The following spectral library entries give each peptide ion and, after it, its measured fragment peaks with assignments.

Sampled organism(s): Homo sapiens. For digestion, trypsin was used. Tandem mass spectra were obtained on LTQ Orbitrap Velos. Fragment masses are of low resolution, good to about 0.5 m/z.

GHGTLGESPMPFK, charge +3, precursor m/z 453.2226
147.0:166
262.1:169
287.5:123
296.1:2332
296.6:666
310.1:602 <y5^2>
310.6:186
317.6:145
326.6:145
339.6:161
353.6:1040 <y6^2>
354.1:426
361.3:1056 <b8-H2O^2>
370.1:762 <b8^2>
370.6:290
395.1:267
395.6:135
409.1:1124
409.6:443
418.1:268 <y7^2>
418.7:169
422.2:536
423.1:138
435.3:349
441.4:10000
442.3:159
447.2:717
459.6:159
460.2:110
468.8:711
472.2:186
523.2:1144 <b6>
524.2:381 <b6 M+1>
527.9:127
533.2:147
542.1:148
597.2:298 <b12-H2O^2>
597.8:395
606.2:939 <b12^2>
606.7:741
607.2:114
619.2:1271 <y5>
620.2:479 <y5 M+1>
634.2:397 <b7-H2O>
635.2:167 <b7-H2O M+1>
652.2:657 <b7>
653.2:208 <b7 M+1>
706.2:238 <y6>
707.2:115 <y6 M+1>
721.3:1099 <b8-H2O>
722.2:507 <b8-H2O M+1>
739.3:721 <b8>
740.2:273 <b8 M+1>
835.3:106
Conf.: very strong, 99%